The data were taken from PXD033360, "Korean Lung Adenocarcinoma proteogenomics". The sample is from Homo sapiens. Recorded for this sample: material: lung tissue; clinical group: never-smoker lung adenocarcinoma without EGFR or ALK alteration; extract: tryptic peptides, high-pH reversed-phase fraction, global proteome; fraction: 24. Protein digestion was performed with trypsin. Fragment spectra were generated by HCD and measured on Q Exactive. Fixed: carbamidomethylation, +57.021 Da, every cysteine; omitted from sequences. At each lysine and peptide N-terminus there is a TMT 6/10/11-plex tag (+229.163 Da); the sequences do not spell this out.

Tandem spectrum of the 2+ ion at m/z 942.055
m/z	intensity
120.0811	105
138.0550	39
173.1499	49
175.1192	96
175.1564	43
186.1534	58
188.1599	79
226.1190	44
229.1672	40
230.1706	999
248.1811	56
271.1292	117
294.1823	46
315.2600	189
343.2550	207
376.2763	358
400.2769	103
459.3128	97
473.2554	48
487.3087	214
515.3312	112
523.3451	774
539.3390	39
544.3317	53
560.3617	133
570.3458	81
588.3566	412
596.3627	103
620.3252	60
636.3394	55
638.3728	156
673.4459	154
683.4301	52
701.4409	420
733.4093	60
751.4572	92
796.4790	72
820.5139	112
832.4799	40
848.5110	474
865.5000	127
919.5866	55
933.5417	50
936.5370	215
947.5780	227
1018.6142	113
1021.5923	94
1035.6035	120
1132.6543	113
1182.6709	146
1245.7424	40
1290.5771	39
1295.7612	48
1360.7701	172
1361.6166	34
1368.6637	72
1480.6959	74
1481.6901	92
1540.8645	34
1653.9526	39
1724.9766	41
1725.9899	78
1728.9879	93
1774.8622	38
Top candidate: LGSTIFVANLDFK [secure, 99%]
Formula: C83[13C]8H145N17[15N]2O23
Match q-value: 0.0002
From protein: Myelin expression factor 2 (MYEF2, Q9P2K5)
Residues: 231-243
Species: Homo sapiens
Residues the ladder does not order: none
Peak assignments: intact tag 230.1706, y2 523.3451, b6 848.5110, b5 701.4409, b4 588.3566, y1 376.2763, b7 947.5780, y6 936.5370, b3 487.3087, b1 343.2550, a1 315.2600, b11 1360.7701, y3 638.3728, a5 673.4459, y8 1182.6709, a4 560.3617, y5 865.5000, y7 1035.6035, b8 1018.6142, b9 1132.6543, a6 820.5139, Imm-F 120.0811, b2 400.2769, a3 459.3128, y4 751.4572, b4-H2O 570.3458, a7 919.5866, b5-H2O 683.4301, prec-NH3++ 933.5417, y9 1295.7612, b10 1245.7424, y12 1540.8645